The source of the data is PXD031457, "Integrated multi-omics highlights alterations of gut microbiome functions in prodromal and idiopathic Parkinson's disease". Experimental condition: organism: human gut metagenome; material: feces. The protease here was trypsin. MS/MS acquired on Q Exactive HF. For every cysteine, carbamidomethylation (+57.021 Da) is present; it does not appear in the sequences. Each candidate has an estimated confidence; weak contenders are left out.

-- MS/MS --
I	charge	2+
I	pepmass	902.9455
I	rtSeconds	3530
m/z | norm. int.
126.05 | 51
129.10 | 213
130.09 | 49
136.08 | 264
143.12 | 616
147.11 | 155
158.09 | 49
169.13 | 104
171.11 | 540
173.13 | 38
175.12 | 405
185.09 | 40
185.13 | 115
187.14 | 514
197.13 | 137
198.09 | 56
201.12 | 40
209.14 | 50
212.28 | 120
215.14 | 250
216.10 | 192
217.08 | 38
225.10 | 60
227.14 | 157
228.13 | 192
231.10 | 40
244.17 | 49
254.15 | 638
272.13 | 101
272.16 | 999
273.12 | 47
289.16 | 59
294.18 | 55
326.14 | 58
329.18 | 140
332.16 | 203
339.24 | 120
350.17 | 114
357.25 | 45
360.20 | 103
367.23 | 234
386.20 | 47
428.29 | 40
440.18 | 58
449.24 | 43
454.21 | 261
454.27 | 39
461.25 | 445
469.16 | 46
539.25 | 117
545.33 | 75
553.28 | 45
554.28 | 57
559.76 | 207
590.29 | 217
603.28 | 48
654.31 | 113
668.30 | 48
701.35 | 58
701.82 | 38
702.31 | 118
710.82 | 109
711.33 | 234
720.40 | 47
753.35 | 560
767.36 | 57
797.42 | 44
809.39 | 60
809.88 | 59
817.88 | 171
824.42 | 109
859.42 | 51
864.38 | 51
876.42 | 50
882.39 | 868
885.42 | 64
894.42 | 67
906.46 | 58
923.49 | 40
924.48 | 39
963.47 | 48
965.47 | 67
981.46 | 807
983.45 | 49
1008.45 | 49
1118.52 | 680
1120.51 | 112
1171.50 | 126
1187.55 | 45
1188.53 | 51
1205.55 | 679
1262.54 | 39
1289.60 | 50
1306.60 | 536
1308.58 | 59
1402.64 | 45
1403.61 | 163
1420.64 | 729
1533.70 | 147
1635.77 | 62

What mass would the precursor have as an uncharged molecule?
1803.876 Da. Working: subtract the proton mass 1.00728 from the m/z, then multiply by 2.

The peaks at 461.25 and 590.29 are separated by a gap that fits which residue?
The observed gap, 129.04, agrees with the residue mass of glutamine (Q) with deamidation, 129.04.

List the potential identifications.
GITINTSHVEYQ(deam)TANR
Match confidence: 0.99

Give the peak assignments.
b3 (272.16); y7 (882.39); y8 (981.46); y12 (1420.64); y9 (1118.52); y10 (1205.55); b3-H2O (254.15); a2 (143.12); y6 (753.35); b2 (171.11); y11 (1306.60); int IT-CO (187.14); y4 (461.25); y1 (175.12); imm(Y) (136.08); int IT (215.14); b4-H2O (367.23); y5 (590.29); y9(2+) (559.76); int NT (216.10); int IN (228.13); y14(2+) (817.88); y12-NH3 (1403.61); y13 (1533.70); int TIN (329.18); int IT-H2O (197.13); y12-NH3(2+) (702.31); y12(2+) (710.82); b8 (824.42); y3 (360.20); y2-NH3 (272.13); precursor-NH3(2+) (894.42); int SH (225.10); y14-NH3(2+) (809.39); y2 (289.16); int NTSH (440.18); b9-NH3 (906.46); int TSH (326.14); y13(2+) (767.36); int NT-H2O (198.09); y7-H2O (864.38); y10-NH3 (1188.53); y1-NH3 (158.09); a3 (244.17); y10(2+) (603.28); y12-H2O (1402.64); y10-H2O (1187.55); b9 (923.49); int Q(deam)T (231.10); y12-H2O(2+) (701.82)

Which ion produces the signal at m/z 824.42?
The ion b8 accounts for m/z 824.42: the first 8 residues (GITINTSH), charge 1+.

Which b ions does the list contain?
b2, b3, b8 and b9.

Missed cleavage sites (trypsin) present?
No site was missed.

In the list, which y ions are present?
y1, y2, y3, y4, y5, y6, y7, y8, y9, y10, y11, y12, y13 and y14.